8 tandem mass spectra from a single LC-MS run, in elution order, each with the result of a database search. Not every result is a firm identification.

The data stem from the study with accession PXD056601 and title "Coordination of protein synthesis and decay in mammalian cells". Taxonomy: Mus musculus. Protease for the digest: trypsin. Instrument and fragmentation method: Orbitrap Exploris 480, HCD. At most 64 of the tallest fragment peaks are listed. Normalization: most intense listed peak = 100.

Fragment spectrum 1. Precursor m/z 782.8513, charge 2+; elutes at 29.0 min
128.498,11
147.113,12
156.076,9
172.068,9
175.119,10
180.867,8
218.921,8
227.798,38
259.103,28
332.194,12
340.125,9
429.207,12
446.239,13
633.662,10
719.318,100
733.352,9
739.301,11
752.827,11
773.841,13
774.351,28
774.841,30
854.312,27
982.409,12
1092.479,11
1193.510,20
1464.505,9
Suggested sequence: SGNLTEDDKHNNAK, carrying a sodium ion in place of a proton (+21.982 Da) at an undetermined site
Match probability: 90%
Protein: Plastin-3 (Pls3, Q99K51)
Location: 574-587
Interpreted peaks: [(147.113, "y1"), (259.103, "b3"), (332.194, "y3"), (429.207, "y4-NH3"), (446.239, "y4"), (739.301, "b7"), (773.841, "p-H2O 2+"), (774.351, "p-NH3 2+"), (854.312, "b8"), (982.409, "b9"), (1092.479, "y9"), (1193.510, "y10")]

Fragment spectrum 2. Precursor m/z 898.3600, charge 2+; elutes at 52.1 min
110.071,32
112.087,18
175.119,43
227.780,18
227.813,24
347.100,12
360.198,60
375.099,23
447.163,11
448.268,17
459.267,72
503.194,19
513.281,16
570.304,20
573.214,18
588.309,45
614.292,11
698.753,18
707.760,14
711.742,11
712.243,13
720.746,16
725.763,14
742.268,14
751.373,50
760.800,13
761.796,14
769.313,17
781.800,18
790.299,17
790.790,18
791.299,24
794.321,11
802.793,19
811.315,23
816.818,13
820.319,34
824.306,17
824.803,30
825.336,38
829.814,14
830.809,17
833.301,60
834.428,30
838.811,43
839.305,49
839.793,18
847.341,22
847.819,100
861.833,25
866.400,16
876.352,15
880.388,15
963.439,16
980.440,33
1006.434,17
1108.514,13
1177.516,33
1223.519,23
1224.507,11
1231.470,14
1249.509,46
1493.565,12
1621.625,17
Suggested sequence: ITPAHDQNDYEVGQR plus an iron(III) ion in place of three protons (+52.911 Da), site not determined
Match probability: 90%
Protein: Valine--tRNA ligase (Vars1, Q9Z1Q9)
Location: 591-605
Interpreted peaks: [(110.071, "immonium H"), (112.087, "immonium R-NH3"), (175.119, "y1"), (360.198, "y3"), (459.267, "y4"), (570.304, "y5-H2O"), (588.309, "y5"), (751.373, "y6"), (791.299, "y13 2+"), (802.793, "b14-NH3 2+"), (811.315, "b14 2+"), (833.301, "y14-NH3 2+"), (866.400, "y7"), (980.440, "y8"), (1108.514, "y9"), (1493.565, "b13"), (1621.625, "b14")]

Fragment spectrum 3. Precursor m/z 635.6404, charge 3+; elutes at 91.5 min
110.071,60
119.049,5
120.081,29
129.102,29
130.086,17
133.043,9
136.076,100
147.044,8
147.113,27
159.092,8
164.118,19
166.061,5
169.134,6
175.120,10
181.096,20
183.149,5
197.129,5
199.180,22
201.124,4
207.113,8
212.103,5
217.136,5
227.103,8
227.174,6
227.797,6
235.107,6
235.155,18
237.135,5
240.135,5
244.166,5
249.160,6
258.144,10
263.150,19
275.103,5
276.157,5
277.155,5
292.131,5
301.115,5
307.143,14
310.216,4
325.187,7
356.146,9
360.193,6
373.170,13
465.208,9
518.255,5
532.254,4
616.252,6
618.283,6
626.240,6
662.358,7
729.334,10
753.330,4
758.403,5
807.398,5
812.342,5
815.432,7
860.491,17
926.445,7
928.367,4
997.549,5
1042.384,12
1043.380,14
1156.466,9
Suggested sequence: DGQVHLFEHILN[Deamidated]GHC[Carbamidomethyl]K
Match probability: 85%
Error: -0.3 ppm
Protein: WD repeat-containing protein 43 (Wdr43, Q6ZQL4)
Location: 292-307
Interpreted peaks: [(110.071, "immonium H"), (120.081, "immonium F"), (129.102, "y1-H2O"), (130.086, "y1-NH3"), (133.043, "immonium C(cam)"), (147.113, "y1"), (301.115, "b3"), (307.143, "y2"), (532.254, "b9 2+"), (616.252, "y5"), (729.334, "y6"), (926.445, "b8")]

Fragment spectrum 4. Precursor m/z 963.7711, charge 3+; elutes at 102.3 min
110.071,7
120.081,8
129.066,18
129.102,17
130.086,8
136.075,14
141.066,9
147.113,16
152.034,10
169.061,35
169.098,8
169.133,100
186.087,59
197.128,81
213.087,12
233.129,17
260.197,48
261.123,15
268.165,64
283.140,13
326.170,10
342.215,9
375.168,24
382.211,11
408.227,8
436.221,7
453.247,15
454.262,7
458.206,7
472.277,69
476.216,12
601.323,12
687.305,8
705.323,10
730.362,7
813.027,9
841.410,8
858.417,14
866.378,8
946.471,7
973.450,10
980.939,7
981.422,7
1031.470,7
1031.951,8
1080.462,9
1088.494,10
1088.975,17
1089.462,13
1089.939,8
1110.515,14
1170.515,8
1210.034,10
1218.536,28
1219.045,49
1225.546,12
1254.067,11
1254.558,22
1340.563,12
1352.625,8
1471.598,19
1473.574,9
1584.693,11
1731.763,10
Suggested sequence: GQPVAPYNTTQ[Deamidated]FLMDDHDQEEPDLK
Match probability: 45%
Not ruled out: GQPVAPYN[Deamidated]TTQFLMDDHDQEEPDLK - 40%; GQPVAPYNTTQFLMDDHDQEEPDLK isolated at M+1 - 5%
Protein: Protein HEXIM1 (Hexim1, Q8R409)
Location: 194-218
Interpreted peaks, assuming the first: [(110.071, "immonium H"), (120.081, "immonium F"), (129.102, "y1-H2O"), (130.086, "y1-NH3"), (136.075, "immonium Y"), (147.113, "y1"), (169.061, "b2-NH3"), (169.098, "int. AP"), (169.133, "int. PV-CO"), (186.087, "b2"), (197.128, "int. PV"), (213.087, "int. PD"), (233.129, "int. PY-CO"), (260.197, "y2"), (261.123, "int. PY"), (268.165, "int. PVA"), (283.140, "b3"), (326.170, "int. PDL"), (375.168, "int. PYN"), (382.211, "b4"), (436.221, "b5-NH3"), (453.247, "b5"), (454.262, "y4-H2O"), (472.277, "y4"), (476.216, "int. PYNT"), (601.323, "y5"), (730.362, "y6"), (841.410, "y7-NH3"), (858.417, "y7"), (866.378, "y14 2+"), (973.450, "y8"), (981.422, "y16 2+"), (1031.951, "y17 2+"), (1080.462, "b19 2+"), (1088.975, "y18 2+"), (1110.515, "y9"), (1170.515, "y19 2+"), (1210.034, "y20-H2O 2+"), (1219.045, "y20 2+"), (1225.546, "y10"), (1254.558, "y21 2+"), (1340.563, "y11"), (1352.625, "y23 2+"), (1471.598, "y12"), (1584.693, "y13"), (1731.763, "y14")]

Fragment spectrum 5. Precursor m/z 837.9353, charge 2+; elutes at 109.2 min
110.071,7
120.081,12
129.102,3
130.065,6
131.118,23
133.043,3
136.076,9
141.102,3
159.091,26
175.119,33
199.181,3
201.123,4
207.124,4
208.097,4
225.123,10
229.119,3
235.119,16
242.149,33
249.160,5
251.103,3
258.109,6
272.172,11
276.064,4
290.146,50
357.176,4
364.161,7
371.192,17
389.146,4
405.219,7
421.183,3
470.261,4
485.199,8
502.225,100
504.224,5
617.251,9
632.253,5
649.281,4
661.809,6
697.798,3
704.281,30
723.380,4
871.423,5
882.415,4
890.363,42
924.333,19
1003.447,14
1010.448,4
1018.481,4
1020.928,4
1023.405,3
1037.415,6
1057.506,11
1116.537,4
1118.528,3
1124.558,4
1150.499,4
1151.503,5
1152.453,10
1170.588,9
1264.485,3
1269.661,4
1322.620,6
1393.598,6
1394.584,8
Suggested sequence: YLQVLWQQDVEPR isolated at M+1
Match probability: 55%
Interpreted peaks: [(136.076, "immonium Y"), (159.091, "immonium W"), (175.119, "y1"), (249.160, "a2"), (272.172, "y2"), (405.219, "b3"), (871.423, "y7"), (1057.506, "y8"), (1170.588, "y9"), (1269.661, "y10")]

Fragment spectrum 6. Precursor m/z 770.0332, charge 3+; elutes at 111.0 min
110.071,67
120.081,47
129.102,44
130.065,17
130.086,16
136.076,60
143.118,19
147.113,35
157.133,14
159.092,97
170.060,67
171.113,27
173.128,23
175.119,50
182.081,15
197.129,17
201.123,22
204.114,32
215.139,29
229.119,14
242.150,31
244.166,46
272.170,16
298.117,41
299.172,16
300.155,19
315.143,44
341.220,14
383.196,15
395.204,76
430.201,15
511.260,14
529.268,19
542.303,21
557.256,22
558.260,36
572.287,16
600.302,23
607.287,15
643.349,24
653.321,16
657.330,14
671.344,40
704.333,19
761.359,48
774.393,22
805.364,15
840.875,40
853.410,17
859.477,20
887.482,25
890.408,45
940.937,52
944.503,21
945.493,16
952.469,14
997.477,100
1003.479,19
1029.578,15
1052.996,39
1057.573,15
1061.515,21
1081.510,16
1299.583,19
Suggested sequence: WQLTVATEQPELEGPPDGYR, carrying a sodium ion in place of a proton (+21.982 Da) at an undetermined site
Match probability: 90%
Protein: Nucleolar RNA helicase 2 (Ddx21, Q9JIK5)
Location: 775-794
Interpreted peaks: [(136.076, "immonium Y"), (143.118, "int. VA-CO"), (159.092, "immonium W"), (171.113, "int. VA"), (173.128, "int. TV-CO"), (175.119, "y1"), (197.129, "int. LT-H2O"), (201.123, "int. TV"), (215.139, "int. LT"), (242.150, "int. QL"), (298.117, "b2-NH3"), (300.155, "int. LEG"), (315.143, "b2"), (395.204, "y3"), (511.260, "b4-H2O"), (529.268, "b4"), (558.260, "y10-NH3 2+"), (607.287, "y5"), (704.333, "y6"), (761.359, "y7"), (805.364, "y14 2+"), (840.875, "y15 2+"), (890.408, "y8"), (940.937, "y17 2+"), (997.477, "y18 2+"), (1003.479, "y9"), (1052.996, "y19-NH3 2+"), (1061.515, "y19 2+")]

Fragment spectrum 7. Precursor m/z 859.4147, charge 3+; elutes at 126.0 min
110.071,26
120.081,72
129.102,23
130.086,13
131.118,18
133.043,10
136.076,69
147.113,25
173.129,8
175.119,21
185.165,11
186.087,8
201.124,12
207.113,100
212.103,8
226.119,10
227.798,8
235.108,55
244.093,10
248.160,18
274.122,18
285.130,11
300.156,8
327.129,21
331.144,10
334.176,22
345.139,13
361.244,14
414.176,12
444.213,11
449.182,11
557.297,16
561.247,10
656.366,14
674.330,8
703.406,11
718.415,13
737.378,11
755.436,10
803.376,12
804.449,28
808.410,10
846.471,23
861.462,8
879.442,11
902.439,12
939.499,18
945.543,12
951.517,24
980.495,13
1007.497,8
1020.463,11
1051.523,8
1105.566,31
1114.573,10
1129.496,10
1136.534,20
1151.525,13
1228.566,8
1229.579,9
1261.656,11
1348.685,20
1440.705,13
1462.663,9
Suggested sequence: SFVLEFHFEPNDYFTNEVLTK
Match probability: 99%
Error: -1.9 ppm
Protein: Nucleosome assembly protein 1-like 1 (Nap1l1, P28656)
Location: 211-231
Interpreted peaks: [(110.071, "immonium H"), (120.081, "immonium F"), (129.102, "y1-H2O"), (130.086, "y1-NH3"), (136.076, "immonium Y"), (147.113, "y1"), (207.113, "a2"), (212.103, "int. PN"), (235.108, "b2"), (244.093, "int. NE"), (248.160, "y2"), (327.129, "int. PND"), (334.176, "b3"), (345.139, "int. TNE"), (361.244, "y3"), (414.176, "int. EFH"), (561.247, "int. EFHF"), (674.330, "b11 2+"), (703.406, "y6"), (804.449, "y7"), (951.517, "y8"), (1007.497, "b8"), (1114.573, "y9"), (1136.534, "b9"), (1440.705, "y12"), (1462.663, "b12")]

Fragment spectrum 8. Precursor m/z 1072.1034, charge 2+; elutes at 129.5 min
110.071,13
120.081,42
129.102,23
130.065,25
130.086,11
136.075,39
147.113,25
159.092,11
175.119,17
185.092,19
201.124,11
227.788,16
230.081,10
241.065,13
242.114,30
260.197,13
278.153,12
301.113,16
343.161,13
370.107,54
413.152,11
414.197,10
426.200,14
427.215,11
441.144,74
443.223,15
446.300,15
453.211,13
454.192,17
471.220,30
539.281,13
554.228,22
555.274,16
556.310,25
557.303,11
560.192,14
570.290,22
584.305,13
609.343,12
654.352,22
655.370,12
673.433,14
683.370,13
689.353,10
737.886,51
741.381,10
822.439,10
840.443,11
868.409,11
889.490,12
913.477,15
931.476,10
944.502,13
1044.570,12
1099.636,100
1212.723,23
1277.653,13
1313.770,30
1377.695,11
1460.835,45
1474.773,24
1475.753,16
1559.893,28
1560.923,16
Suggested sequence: LN[Deamidated]GQGLVFTLPLTDQVSVIK
Match probability: 95%
Error: -0.6 ppm
Protein: Splicing factor 3A subunit 1 (Sf3a1, Q8K4Z5)
Location: 720-739
Interpreted peaks: [(120.081, "immonium F"), (129.102, "y1-H2O"), (130.086, "y1-NH3"), (147.113, "y1"), (201.124, "a2"), (260.197, "y2"), (301.113, "int. N[Deamidated]GQ"), (343.161, "int. DQV"), (414.197, "b4"), (427.215, "int. PLTD"), (443.223, "a5"), (446.300, "y4"), (453.211, "b5-H2O"), (454.192, "b5-NH3"), (471.220, "b5"), (555.274, "int. PLTDQ"), (556.310, "a6"), (584.305, "b6"), (673.433, "y6"), (683.370, "b7"), (889.490, "y8"), (913.477, "b9-H2O"), (931.476, "b9"), (1044.570, "b10"), (1099.636, "y10"), (1212.723, "y11"), (1313.770, "y12"), (1460.835, "y13"), (1559.893, "y14")]